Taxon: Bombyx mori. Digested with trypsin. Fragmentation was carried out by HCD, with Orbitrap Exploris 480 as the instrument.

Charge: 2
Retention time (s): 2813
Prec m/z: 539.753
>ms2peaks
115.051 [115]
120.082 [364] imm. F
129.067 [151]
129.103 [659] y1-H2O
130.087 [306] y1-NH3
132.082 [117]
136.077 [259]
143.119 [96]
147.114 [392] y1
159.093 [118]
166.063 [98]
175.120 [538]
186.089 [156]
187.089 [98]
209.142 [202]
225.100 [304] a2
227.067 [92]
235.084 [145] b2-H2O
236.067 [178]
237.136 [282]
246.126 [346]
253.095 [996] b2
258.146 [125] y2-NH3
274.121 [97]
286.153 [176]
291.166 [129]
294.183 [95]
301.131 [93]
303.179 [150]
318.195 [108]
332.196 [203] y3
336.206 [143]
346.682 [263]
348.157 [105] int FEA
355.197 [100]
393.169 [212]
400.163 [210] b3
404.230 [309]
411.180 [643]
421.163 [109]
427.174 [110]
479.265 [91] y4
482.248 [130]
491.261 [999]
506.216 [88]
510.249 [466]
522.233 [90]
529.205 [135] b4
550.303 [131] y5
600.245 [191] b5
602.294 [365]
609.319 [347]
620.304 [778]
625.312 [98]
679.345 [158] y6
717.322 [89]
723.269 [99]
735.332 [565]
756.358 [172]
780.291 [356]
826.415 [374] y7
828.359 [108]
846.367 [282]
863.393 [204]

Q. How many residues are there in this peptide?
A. 9 residues.

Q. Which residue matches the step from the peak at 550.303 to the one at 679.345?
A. Gap of 129.042 observed, consistent with residue mass 129.043 for glutamate (E).

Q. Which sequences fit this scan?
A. DHFEAFGQK
Match confidence: 99%
Further peaks fit a co-eluting peptide: SWHVVM[Oxidation]QDESTQR, 3+, precursor 540.25. Ions: 175.120 -> y1, 274.121 -> b2, 303.179 -> y2, 404.230 -> y3, 411.180 -> b3, 491.261 -> y4, 510.249 -> b4, 609.319 -> b5, 620.304 -> y5, 735.332 -> y6, 756.358 -> b6, 863.393 -> y7